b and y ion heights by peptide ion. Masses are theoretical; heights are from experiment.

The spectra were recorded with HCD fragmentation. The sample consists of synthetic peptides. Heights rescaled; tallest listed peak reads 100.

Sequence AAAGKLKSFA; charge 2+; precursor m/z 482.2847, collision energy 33
- 143.081[100] b(2)
- 411.248[83] y(8)^2
- 446.766[67] y(9)^2
- 821.488[63] y(8)
- 750.451[45] y(7)
- 565.334[35] y(5)
- 452.250[32] y(4)
- 375.729[31] y(7)^2
- 237.123[23] y(2)
- 693.429[14] y(6)
- 214.119[13] b(3)
- 437.761[13] b(9)^2
- 512.319[11] b(6)
- 892.525[10] y(9)
- 727.446[8] b(8)
- 399.235[7] b(5)
- 347.218[5] y(6)^2
- 640.414[5] b(7)
- 271.140[4] b(4)

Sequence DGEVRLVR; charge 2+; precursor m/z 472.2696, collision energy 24
- 414.756[100] y(7)^2
- 321.724[21] y(5)^2
- 175.119[9] y(1)
- 769.420[7] b(7)
- 302.098[2] b(3)
- 387.271[2] y(3)
- 173.056[1] b(2)

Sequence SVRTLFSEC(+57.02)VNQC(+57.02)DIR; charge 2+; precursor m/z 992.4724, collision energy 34
- 288.203[100] y(2)
- 1696.742[53] b(14)
- 175.119[22] y(1)
- 1280.536[18] y(10)
- 920.484[12] b(8)
- 1427.604[12] y(11)
- 1641.736[9] y(13)
- 343.209[8] b(3)
- 1064.461[8] y(8)
- 1540.688[7] y(12)
- 1293.626[6] b(11)
- 1421.684[6] b(12)
- 704.409[5] b(6)
- 805.362[5] y(6)
- 187.108[4] b(2)
- 1080.514[4] b(9)
- 1193.504[4] y(9)
- 557.341[3] b(5)
- 1179.583[3] b(10)
- 403.230[2] y(3)
- 563.261[2] y(4)

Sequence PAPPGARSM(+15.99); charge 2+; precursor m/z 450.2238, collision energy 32
- 366.179[100] y(7)^2
- 634.298[48] y(6)
- 317.652[39] y(6)^2
- 731.350[15] y(7)
- 169.097[13] b(2)
- 537.245[8] y(5)
- 802.388[3] y(8)

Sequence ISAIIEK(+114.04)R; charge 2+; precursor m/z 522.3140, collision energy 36
- 659.383[100] y(4)
- 930.537[69] y(7)
- 843.505[57] y(6)
- 201.123[46] b(2)
- 546.299[41] y(3)
- 772.468[39] y(5)
- 417.257[35] y(2)
- 272.160[19] b(3)
- 175.119[15] y(1)
- 385.245[5] b(4)
- 330.195[2] y(4)^2
- 386.737[2] y(5)^2

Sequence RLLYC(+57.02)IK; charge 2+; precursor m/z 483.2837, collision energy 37
- 546.340[100] b(4)
- 706.370[69] b(5)
- 147.113[45] y(1)
- 383.277[44] b(3)
- 260.197[10] y(2)
- 819.455[10] b(6)
- 420.228[7] y(3)
- 270.192[5] b(2)
- 273.674[5] b(4)^2
- 583.291[4] y(4)
- 696.375[3] y(5)
- 809.459[2] y(6)

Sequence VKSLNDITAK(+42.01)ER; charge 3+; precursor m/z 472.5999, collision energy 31
- 646.352[100] y(5)
- 657.357[41] b(6)
- 545.304[39] y(4)
- 474.267[22] y(3)
- 329.182[8] b(6)^2
- 175.119[6] y(1)
- 304.162[6] y(2)
- 228.171[5] b(2)
- 323.680[4] y(5)^2
- 770.441[4] b(7)
- 273.156[3] y(4)^2
- 759.436[3] y(6)
- 542.330[2] b(5)
- 428.287[1] b(4)
- 436.248[1] b(8)^2
- 658.862[1] y(11)^2
- 874.463[1] y(7)

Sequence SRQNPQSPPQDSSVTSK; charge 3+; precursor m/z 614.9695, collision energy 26
- 523.262[100] y(10)^2
- 798.385[40] b(7)
- 1045.516[23] y(10)
- 399.696[22] b(7)^2
- 948.463[19] y(9)
- 486.242[16] b(4)
- 711.353[12] b(6)
- 566.778[10] y(11)^2
- 1132.548[10] y(11)
- 356.180[9] b(6)^2
- 679.333[7] y(13)^2
- 448.223[6] b(8)^2
- 474.735[5] y(9)^2
- 723.352[4] y(7)
- 292.151[3] b(5)^2
- 335.193[2] y(3)
- 608.325[2] y(6)
- 800.384[2] y(15)^2
- 851.411[2] y(8)

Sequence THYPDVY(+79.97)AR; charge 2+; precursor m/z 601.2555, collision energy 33
- 239.114[100] b(2)
- 800.334[83] y(6)
- 402.177[50] b(3)
- 963.397[36] y(7)
- 588.254[20] y(4)
- 175.119[10] y(1)
- 703.281[9] y(5)
- 550.732[5] y(8)^2
- 482.202[4] y(7)^2
- 400.671[3] y(6)^2
- 489.186[2] y(3)

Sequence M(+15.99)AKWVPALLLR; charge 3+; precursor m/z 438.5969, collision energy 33
- 682.461[100] y(6)
- 514.371[95] y(4)
- 585.408[94] y(5)
- 401.287[64] y(3)
- 632.323[47] b(5)
- 341.734[45] y(6)^2
- 175.119[40] y(1)
- 533.254[34] b(4)
- 288.203[28] y(2)
- 347.175[17] b(3)
- 800.412[11] b(7)
- 219.080[10] b(2)
- 365.191[2] b(6)^2
- 201.147[1] y(3)^2
- 257.689[1] y(4)^2
- 267.131[1] b(4)^2
- 913.496[1] b(8)

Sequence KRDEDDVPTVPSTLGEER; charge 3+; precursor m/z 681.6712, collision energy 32
- 888.442[100] y(8)
- 858.395[29] b(7)
- 444.725[24] y(8)^2
- 759.327[22] b(6)
- 791.389[18] y(7)
- 528.751[17] b(9)^2
- 1155.564[11] b(10)
- 1056.496[10] b(9)
- 490.226[9] y(4)
- 175.119[8] y(1)
- 429.701[8] b(7)^2
- 704.357[8] y(6)
- 578.286[6] b(10)^2
- 987.511[6] y(9)
- 304.162[5] y(2)
- 603.310[5] y(5)
- 870.426[5] b(16)^2
- 1185.611[5] y(11)
- 380.167[4] b(6)^2
- 644.300[4] b(5)
- 1088.558[4] y(10)
- 478.228[3] b(8)^2
- 593.309[3] y(11)^2
- 494.259[2] y(9)^2

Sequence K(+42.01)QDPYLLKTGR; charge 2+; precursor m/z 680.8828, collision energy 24
- 947.567[100] y(8)
- 414.198[68] b(3)
- 1062.594[49] y(9)
- 299.171[28] b(2)
- 461.283[17] y(4)
- 531.801[16] y(9)^2
- 574.367[16] y(5)
- 474.287[13] y(8)^2
- 333.188[12] y(3)
- 900.483[10] b(7)
- 787.398[8] b(6)
- 687.451[7] y(6)
- 232.140[3] y(2)
- 1190.653[3] y(10)
- 565.316[2] b(9)^2
- 595.830[2] y(10)^2
- 674.314[2] b(5)
- 850.515[2] y(7)
- 1028.578[2] b(8)
- 175.119[1] y(1)

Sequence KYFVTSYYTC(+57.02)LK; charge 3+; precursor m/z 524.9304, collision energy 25
- 684.339[100] y(5)
- 521.275[60] y(4)
- 726.382[37] b(6)
- 847.402[28] y(6)
- 538.302[23] b(4)
- 889.445[23] b(7)
- 934.434[20] y(7)
- 342.673[15] y(5)^2
- 420.228[14] y(3)
- 424.205[11] y(6)^2
- 639.350[10] b(5)
- 439.234[7] b(3)
- 260.197[4] y(2)
- 147.113[3] y(1)
- 261.141[3] y(4)^2